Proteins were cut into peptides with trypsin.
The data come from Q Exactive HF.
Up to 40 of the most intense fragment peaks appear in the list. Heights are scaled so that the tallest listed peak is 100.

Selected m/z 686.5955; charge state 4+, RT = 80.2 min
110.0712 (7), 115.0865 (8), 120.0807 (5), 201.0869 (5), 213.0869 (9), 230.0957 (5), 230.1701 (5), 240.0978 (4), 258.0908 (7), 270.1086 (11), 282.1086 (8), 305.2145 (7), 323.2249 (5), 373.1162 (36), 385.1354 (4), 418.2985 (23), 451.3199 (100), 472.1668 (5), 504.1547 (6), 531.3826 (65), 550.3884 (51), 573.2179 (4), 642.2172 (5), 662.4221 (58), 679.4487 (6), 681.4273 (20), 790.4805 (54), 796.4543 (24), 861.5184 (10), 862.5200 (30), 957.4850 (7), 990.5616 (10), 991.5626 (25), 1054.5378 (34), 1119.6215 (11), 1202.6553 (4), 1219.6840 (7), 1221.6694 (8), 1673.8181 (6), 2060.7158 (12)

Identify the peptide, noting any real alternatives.
(+304.21)-LLMQAEQTSDGPDPC(+57.02)DMVK(+304.21) (confidence 0.99)

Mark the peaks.
201.0869 [int(AE)]; 213.0869 [int(PD)]; 230.0957 [int(PC(+57.02)-CO)]; 258.0908 [int(PC(+57.02))]; 270.1086 [int(DGP)]; 305.2145 [whole tag]; 373.1162 [int(DPC(+57.02))]; 385.1354 [int(DGPD)]; 418.2985 [b1]; 451.3199 [y1]; 504.1547 [int(PC(+57.02)DM)]; 531.3826 [b2]; 550.3884 [y2]; 662.4221 [b3]; 681.4273 [y3]; 790.4805 [b4]; 796.4543 [y4]; 861.5184 [b5]; 990.5616 [b6]

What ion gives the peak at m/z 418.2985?
That peak, m/z 418.2985, is b1: the first residue (L), charge 1+.

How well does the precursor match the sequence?
Computed m/z 686.5954, giving +0.2 ppm error.